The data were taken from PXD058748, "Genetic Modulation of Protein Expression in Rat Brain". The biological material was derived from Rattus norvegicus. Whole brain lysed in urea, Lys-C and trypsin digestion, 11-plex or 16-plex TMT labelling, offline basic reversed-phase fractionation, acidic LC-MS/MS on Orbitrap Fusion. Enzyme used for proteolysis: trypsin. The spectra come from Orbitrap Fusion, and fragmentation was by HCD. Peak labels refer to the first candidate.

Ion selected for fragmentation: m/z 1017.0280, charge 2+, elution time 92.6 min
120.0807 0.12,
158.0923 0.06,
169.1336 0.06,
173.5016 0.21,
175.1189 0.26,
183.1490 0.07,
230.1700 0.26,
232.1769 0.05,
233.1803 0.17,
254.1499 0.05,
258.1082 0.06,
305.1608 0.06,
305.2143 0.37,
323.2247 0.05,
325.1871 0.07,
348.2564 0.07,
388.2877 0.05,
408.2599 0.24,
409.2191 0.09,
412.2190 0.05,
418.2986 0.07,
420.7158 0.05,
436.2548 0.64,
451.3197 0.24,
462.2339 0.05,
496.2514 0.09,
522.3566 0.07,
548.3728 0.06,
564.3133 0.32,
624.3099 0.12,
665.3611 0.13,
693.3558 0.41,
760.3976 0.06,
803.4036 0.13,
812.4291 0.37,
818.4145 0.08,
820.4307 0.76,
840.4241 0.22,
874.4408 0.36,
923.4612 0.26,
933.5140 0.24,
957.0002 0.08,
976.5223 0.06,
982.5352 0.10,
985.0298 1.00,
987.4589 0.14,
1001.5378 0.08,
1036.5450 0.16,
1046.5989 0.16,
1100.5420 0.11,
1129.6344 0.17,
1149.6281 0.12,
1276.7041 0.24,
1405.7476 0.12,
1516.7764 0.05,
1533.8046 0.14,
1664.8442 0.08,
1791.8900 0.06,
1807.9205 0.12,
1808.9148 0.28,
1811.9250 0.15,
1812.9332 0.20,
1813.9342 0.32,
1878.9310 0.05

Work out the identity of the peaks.
y1 = 175.1189, y3 = 409.2191, y4 = 496.2514, y6 = 624.3099, y8 = 820.4307, y9 = 933.5140, y10 = 1046.5989, b1 = 436.2548, b2 = 564.3133, b3 = 693.3558, b4 = 840.4241, b5 = 987.4589, b6 = 1100.5420, y1-NH3 = 158.0923, y2-NH3 = 305.1608, y8-NH3 = 803.4036, y11-CH4SO = 1129.6344, y12-CH4SO = 1276.7041, y13-CH4SO = 1405.7476, y14-CH4SO = 1533.8046, b5-CH4SO = 923.4612, b6-CH4SO = 1036.5450, b7-CH4SO = 1149.6281, a1 = 408.2599, a3 = 665.3611, a4 = 812.4291, precursor-CH4SO++ = 985.0298, int PVG = 254.1499, int PVGA = 325.1871, int PVGAS = 412.2190, immonium F = 120.0807, tag ion = 305.2143

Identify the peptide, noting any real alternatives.
(+304.21)-MQEFM(+15.99)ILPVGASSFR
ID confidence: firm, 99%

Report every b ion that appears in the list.
b1, b2, b3, b4, b5 and b6.

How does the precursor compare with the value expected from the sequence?
A theoretical m/z of 1017.0296 puts the error at -1.6 ppm.